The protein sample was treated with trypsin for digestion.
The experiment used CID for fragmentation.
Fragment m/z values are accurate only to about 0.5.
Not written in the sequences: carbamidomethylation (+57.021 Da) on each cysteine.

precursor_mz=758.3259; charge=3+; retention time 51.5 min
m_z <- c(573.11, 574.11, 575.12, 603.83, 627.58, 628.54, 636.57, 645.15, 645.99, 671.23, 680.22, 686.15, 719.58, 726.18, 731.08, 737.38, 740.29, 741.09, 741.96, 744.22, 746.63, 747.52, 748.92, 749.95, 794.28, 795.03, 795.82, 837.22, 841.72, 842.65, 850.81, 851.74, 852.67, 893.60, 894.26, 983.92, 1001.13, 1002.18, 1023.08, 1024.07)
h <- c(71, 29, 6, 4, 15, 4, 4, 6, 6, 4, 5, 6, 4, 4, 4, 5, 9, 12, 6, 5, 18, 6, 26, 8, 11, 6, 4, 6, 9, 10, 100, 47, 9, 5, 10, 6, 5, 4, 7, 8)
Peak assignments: y5 = 573.11 | y5 isotope = 574.11 | b12++ = 737.38 | b13++ = 794.28 | b14++ = 850.81
Assignment: ECQCFAM[+15.9949]ESISNNIPSVDR
Assignment confidence: 60%
Other possibilities: something else 40%
Neutral mass: 2271.956 Da